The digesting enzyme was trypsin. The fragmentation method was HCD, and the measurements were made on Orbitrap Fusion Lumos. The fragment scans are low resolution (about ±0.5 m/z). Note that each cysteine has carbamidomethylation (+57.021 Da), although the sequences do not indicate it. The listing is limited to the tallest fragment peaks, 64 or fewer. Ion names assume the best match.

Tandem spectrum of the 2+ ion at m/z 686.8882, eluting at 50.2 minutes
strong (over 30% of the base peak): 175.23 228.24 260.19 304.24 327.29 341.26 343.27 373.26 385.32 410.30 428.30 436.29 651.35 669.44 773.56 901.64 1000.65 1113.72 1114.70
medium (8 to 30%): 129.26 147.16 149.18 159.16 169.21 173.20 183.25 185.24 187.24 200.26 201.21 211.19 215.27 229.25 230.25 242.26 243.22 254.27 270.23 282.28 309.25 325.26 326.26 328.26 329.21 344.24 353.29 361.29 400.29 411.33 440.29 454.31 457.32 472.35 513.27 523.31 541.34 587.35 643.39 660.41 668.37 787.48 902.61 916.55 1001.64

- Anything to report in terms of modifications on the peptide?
  No modification to report.

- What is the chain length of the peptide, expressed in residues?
  11 residues.

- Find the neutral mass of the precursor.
  1371.762 Da, i.e. (m/z − 1.00728) × 2.

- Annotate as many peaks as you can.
  y1 = 175.23 | y2 = 304.24 | y5 = 660.41 | y6 = 773.56 | y7 = 901.64 | y8 = 1000.65 | y9 = 1113.72 | b2 = 260.19 | b3 = 373.26 | b4 = 472.35 | y5-NH3 = 643.39 | b2-H2O = 242.26 | b2-NH3 = 243.22 | b4-H2O = 454.31 | y7 13C = 902.61 | y8 13C = 1001.64 | y9 13C = 1114.70

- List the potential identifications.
  MQLVQLLKDER (confidence 0.99)

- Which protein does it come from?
  Probable calcium-transporting ATPase (TBA1, P35315), residues 684 to 694.

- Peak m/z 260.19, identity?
  The peak at m/z 260.19 is b2: the first 2 residues (MQ), charge 1+.

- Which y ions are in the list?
  y1, y2, y5, y6, y7, y8 and y9.